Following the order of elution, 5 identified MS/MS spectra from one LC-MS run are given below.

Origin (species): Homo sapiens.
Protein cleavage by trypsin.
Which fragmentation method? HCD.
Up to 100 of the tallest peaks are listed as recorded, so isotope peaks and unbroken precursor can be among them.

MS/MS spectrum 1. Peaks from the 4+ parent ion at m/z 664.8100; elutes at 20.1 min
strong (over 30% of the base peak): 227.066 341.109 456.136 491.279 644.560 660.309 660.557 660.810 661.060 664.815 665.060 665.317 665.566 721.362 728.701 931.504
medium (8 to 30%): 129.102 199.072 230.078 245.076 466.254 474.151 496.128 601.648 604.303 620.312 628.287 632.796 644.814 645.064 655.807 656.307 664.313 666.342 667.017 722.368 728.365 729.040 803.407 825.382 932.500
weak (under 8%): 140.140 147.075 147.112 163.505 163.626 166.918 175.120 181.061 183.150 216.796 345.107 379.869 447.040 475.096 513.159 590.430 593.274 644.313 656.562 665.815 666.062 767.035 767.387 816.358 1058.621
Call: EDNDGEGHARPQSGM(ox)KPLTEGMRK
Estimated probability: 90%
Mods: oxidation on M15; Calculated mass: 2655.2129 Da; Organism: Homo sapiens
Ion assignments: 129.102 is y1-H2O, 147.112 is y1, 227.066 is b2-H2O, 230.078 is internal-DN, 245.076 is b2, 341.109 is b3-H2O, 456.136 is b4-H2O, 466.254 is y8 2+, 474.151 is b4, 491.279 is y4, 513.159 is b5-H2O, 601.648 is y16 3+, 620.312 is y5, 660.309 is prec-H2O 4+, 660.557 is prec-NH3 4+, 660.810 is prec-NH3 4+ isotope, 661.060 is prec-NH3 4+ 2nd isotope, 721.362 is y6, 722.368 is y6 isotope, 728.365 is y20 3+, 931.504 is y8, 932.500 is y8 isotope

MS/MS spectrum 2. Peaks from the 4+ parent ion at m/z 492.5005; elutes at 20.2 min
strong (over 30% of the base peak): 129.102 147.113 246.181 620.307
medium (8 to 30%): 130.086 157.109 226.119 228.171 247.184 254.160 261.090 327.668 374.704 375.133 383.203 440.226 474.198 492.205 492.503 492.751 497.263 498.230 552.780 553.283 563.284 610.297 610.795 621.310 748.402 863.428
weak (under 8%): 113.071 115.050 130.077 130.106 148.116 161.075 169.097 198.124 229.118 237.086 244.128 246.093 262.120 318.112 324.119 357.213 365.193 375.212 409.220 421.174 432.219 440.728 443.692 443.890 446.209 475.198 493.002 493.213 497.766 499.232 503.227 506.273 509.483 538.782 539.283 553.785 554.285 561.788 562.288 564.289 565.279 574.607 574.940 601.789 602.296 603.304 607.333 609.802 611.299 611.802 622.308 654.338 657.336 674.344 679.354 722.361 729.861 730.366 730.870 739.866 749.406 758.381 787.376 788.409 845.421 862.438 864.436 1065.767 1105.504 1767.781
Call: RPEDRPAGPQN(deam)KGGMEVK
Estimated probability: 99%
Mods: deamidation on N11; Calculated mass: 1965.9691 Da; Organism: Homo sapiens
Ion assignments: 115.050 is internal-GG, 129.102 is y1-H2O, 130.086 is y1-NH3, 130.106 is y1-H2O isotope, 147.113 is y1, 148.116 is y1 isotope, 169.097 is internal-PA, 198.124 is internal-PQ-CO, 226.119 is internal-PQ, 228.171 is y2-H2O, 229.118 is internal-EV, 244.128 is internal-N(deam)K, 246.093 is internal-GGM, 246.181 is y2, 247.184 is y2 isotope, 254.160 is b2, 261.090 is internal-ME, 318.112 is internal-GME, 327.668 is b5 2+, 357.213 is y3-H2O, 365.193 is b3-H2O, 374.704 is y7 2+, 375.133 is internal-GGME, 383.203 is b3, 432.219 is y8 2+, 440.226 is b8 2+, 440.728 is b8 2+ isotope, 492.503 is prec 4+, 492.751 is prec 4+ isotope, 493.002 is prec 4+ 2nd isotope, 498.230 is b4, 499.232 is b4 isotope, 506.273 is y4, 552.780 is b10 2+, 553.283 is b10 2+ isotope, 553.785 is b10 2+ 2nd isotope, 554.285 is b10 2+ 3rd isotope, 563.284 is y5, 564.289 is y5 isotope, 574.607 is b16 3+, 574.940 is b16 3+ isotope, 601.789 is b11-NH3 2+, 602.296 is y6-H2O, 603.304 is y6-H2O isotope, 610.297 is b11 2+, 610.795 is b11 2+ isotope, 611.299 is b11 2+ 2nd isotope, 611.802 is b11 2+ 3rd isotope, 620.307 is y6, 621.310 is y6 isotope, 622.308 is y6 2nd isotope, 654.338 is b5, 657.336 is y13 2+, 674.344 is b12 2+, 722.361 is b14-H2O 2+, 748.402 is y7, 749.406 is y7 isotope, 845.421 is y8-H2O, 863.428 is y8, 864.436 is y8 isotope

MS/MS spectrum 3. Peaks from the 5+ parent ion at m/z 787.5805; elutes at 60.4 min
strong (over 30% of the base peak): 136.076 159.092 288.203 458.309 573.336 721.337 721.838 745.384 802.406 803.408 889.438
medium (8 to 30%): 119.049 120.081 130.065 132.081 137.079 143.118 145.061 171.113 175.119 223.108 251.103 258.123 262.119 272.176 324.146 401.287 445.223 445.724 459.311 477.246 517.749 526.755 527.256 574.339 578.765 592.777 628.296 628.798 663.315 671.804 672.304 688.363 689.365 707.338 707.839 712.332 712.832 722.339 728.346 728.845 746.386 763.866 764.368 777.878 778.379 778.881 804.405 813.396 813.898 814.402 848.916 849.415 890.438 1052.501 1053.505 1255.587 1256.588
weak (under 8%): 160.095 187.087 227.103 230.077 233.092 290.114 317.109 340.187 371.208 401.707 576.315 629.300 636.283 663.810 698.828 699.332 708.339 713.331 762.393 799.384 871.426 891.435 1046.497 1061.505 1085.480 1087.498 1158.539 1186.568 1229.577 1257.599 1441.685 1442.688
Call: VASWQAHQFEAWIAAFNYWHPEIVYSGGDDGLLR
Estimated probability: 99%
Mods: none; Calculated mass: 3932.8699 Da; Organism: Homo sapiens
Ion assignments: 120.081 is immonium F, 136.076 is immonium Y, 137.079 is immonium Y isotope, 143.118 is a2, 145.061 is internal-SG, 159.092 is immonium W, 160.095 is immonium W isotope, 171.113 is b2, 175.119 is y1, 223.108 is internal-YS-CO, 227.103 is internal-PE, 230.077 is internal-GGD, 233.092 is internal-YS-H2O, 251.103 is internal-YS, 258.123 is internal-AW, 262.119 is internal-FN, 288.203 is y2, 317.109 is internal-SGGD, 324.146 is internal-WH, 340.187 is internal-PEI, 371.208 is internal-AWI, 401.287 is y3, 401.707 is y8 2+, 445.223 is y9 2+, 445.724 is y9 2+ isotope, 458.309 is y4, 459.311 is y4 isotope, 477.246 is internal-HPEI, 517.749 is y10-H2O 2+, 526.755 is y10 2+, 527.256 is y10 2+ isotope, 573.336 is y5, 574.339 is y5 isotope, 592.777 is b10 2+, 628.296 is b11 2+, 628.798 is b11 2+ isotope, 629.300 is b11 2+ 2nd isotope, 688.363 is y6, 689.365 is y6 isotope, 712.332 is b12-H2O 2+, 712.832 is b12-H2O 2+ isotope, 713.331 is b12-H2O 2+ 2nd isotope, 721.337 is b12 2+, 721.838 is b12 2+ isotope, 722.339 is b12 2+ 2nd isotope, 745.384 is y7, 746.386 is y7 isotope, 777.878 is b13 2+, 778.379 is b13 2+ isotope, 778.881 is b13 2+ 2nd isotope, 802.406 is y8, 803.408 is y8 isotope, 804.405 is y8 2nd isotope, 813.396 is b14 2+, 813.898 is b14 2+ isotope, 814.402 is b14 2+ 2nd isotope, 848.916 is b15 2+, 849.415 is b15 2+ isotope, 871.426 is y9-H2O, 889.438 is y9, 890.438 is y9 isotope, 891.435 is y9 2nd isotope, 1052.501 is y10, 1053.505 is y10 isotope, 1255.587 is b11, 1256.588 is b11 isotope, 1257.599 is b11 2nd isotope

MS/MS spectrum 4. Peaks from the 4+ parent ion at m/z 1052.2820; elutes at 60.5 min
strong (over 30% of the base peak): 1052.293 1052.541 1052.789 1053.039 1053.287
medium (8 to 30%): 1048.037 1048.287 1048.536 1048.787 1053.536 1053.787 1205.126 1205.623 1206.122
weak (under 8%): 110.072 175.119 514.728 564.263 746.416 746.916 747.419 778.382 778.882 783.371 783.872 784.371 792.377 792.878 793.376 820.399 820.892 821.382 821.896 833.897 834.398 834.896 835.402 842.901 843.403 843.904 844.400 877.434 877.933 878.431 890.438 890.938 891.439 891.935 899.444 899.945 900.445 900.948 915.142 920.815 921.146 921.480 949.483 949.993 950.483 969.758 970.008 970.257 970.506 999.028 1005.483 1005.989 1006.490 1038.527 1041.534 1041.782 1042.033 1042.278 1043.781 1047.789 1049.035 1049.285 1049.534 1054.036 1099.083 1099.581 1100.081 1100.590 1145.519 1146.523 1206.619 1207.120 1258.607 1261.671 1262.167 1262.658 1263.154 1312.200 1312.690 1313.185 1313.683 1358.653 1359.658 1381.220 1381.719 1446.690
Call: AMEERQEATVLTSHTLPDSLVYGADWSWLLFRSLQR
Estimated probability: 90%
Mods: none; Calculated mass: 4205.1004 Da; Organism: Homo sapiens
Ion assignments: 110.072 is immonium H, 175.119 is y1, 514.728 is b9-H2O 2+, 564.263 is b10-H2O 2+, 746.416 is y11 2+, 746.916 is y11 2+ isotope, 747.419 is y11 2+ 2nd isotope, 783.371 is b14-H2O 2+, 783.872 is b14-H2O 2+ isotope, 784.371 is b14-H2O 2+ 2nd isotope, 792.377 is b14 2+, 792.878 is b14 2+ isotope, 793.376 is b14 2+ 2nd isotope, 833.897 is b15-H2O 2+, 834.398 is b15-H2O 2+ isotope, 834.896 is b15-H2O 2+ 2nd isotope, 835.402 is b15-H2O 2+ 3rd isotope, 842.901 is b15 2+, 843.403 is b15 2+ isotope, 843.904 is b15 2+ 2nd isotope, 844.400 is b15 2+ 3rd isotope, 890.438 is b16-H2O 2+, 890.938 is b16-H2O 2+ isotope, 891.439 is b16-H2O 2+ 2nd isotope, 891.935 is b16-H2O 2+ 3rd isotope, 899.444 is b16 2+, 899.945 is b16 2+ isotope, 900.445 is b16 2+ 2nd isotope, 900.948 is b16 2+ 3rd isotope, 920.815 is y23 3+, 921.146 is y23 3+ isotope, 921.480 is y23 3+ 2nd isotope, 949.483 is y15 2+, 949.993 is y15 2+ isotope, 999.028 is y16 2+, 1005.483 is b18 2+, 1005.989 is b18 2+ isotope, 1006.490 is b18 2+ 2nd isotope, 1047.789 is prec-H2O 4+, 1048.037 is prec-NH3 4+, 1048.287 is prec-NH3 4+ isotope, 1048.536 is prec-NH3 4+ 2nd isotope, 1048.787 is prec-NH3 4+ 3rd isotope, 1099.083 is y18 2+, 1099.581 is y18 2+ isotope, 1100.081 is y18 2+ 2nd isotope, 1100.590 is y18 2+ 3rd isotope, 1145.519 is b10, 1146.523 is b10 isotope, 1205.126 is y20 2+, 1205.623 is y20 2+ isotope, 1206.122 is y20 2+ 2nd isotope, 1206.619 is y20 2+ 3rd isotope, 1258.607 is b11, 1261.671 is y21 2+, 1262.167 is y21 2+ isotope, 1262.658 is y21 2+ 2nd isotope, 1263.154 is y21 2+ 3rd isotope, 1312.200 is y22 2+, 1359.658 is b12, 1446.690 is b13

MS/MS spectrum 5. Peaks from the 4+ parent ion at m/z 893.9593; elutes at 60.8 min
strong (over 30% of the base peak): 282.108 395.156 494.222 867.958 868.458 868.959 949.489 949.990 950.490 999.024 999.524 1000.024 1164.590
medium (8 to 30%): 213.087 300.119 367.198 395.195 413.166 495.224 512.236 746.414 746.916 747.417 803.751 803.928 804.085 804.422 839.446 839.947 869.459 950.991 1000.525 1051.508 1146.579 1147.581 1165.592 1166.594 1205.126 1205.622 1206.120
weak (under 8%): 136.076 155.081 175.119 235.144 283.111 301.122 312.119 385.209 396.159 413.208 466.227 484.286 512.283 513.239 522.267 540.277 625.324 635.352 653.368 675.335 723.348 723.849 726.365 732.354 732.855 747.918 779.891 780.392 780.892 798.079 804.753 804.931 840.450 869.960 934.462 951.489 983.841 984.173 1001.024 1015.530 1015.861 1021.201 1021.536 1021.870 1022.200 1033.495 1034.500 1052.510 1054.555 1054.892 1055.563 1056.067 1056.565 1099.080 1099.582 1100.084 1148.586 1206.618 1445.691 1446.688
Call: (pyro)-QEATVLTSHTLPDSLVYGADWSWLLFRSLQR
Estimated probability: 99%
Mods: cyclisation to pyroglutamate on the N-terminus; Calculated mass: 3571.8100 Da; Organism: Homo sapiens
Ion assignments: 136.076 is immonium Y, 175.119 is y1, 213.087 is a2, 282.108 is internal-PDS-H2O, 283.111 is internal-PDS-H2O isotope, 300.119 is internal-PDS, 301.122 is internal-PDS isotope, 312.119 is b3, 395.156 is b4-H2O, 396.159 is b4-H2O isotope, 413.166 is b4, 494.222 is b5-H2O, 495.224 is b5-H2O isotope, 512.236 is b5, 513.239 is b5 isotope, 625.324 is b6, 675.335 is internal-PDSLVY, 723.348 is b14-H2O 2+, 723.849 is b14-H2O 2+ isotope, 726.365 is b7, 732.354 is b14 2+, 732.855 is b14 2+ isotope, 746.414 is y11 2+, 746.916 is y11 2+ isotope, 747.417 is y11 2+ 2nd isotope, 747.918 is y11 2+ 3rd isotope, 779.891 is b15-H2O 2+, 780.392 is b15-H2O 2+ isotope, 780.892 is b15-H2O 2+ 2nd isotope, 803.751 is y20 3+, 803.928 is y12 2+, 804.085 is y20 3+ isotope, 804.422 is y20 3+ 2nd isotope, 804.753 is y20 3+ 3rd isotope, 839.446 is y13 2+, 839.947 is y13 2+ isotope, 840.450 is y13 2+ 2nd isotope, 867.958 is y14 2+, 868.458 is y14 2+ isotope, 868.959 is y14 2+ 2nd isotope, 869.459 is y14 2+ 3rd isotope, 949.489 is y15 2+, 949.990 is y15 2+ isotope, 950.490 is y15 2+ 2nd isotope, 950.991 is y15 2+ 3rd isotope, 999.024 is y16 2+, 999.524 is y16 2+ isotope, 1000.024 is y16 2+ 2nd isotope, 1000.525 is y16 2+ 3rd isotope, 1021.201 is y26 3+, 1021.536 is y26 3+ isotope, 1021.870 is y26 3+ 2nd isotope, 1022.200 is y26 3+ 3rd isotope, 1033.495 is b10-H2O, 1034.500 is b10-H2O isotope, 1051.508 is b10, 1052.510 is b10 isotope, 1055.563 is y17 2+, 1056.067 is y17 2+ isotope, 1056.565 is y17 2+ 2nd isotope, 1099.080 is y18 2+, 1099.582 is y18 2+ isotope, 1100.084 is y18 2+ 2nd isotope, 1146.579 is b11-H2O, 1147.581 is b11-H2O isotope, 1148.586 is b11-H2O 2nd isotope, 1164.590 is b11, 1165.592 is b11 isotope, 1166.594 is b11 2nd isotope, 1205.126 is y20 2+, 1205.622 is y20 2+ isotope, 1206.120 is y20 2+ 2nd isotope, 1206.618 is y20 2+ 3rd isotope, 1445.691 is b14-H2O, 1446.688 is b14-H2O isotope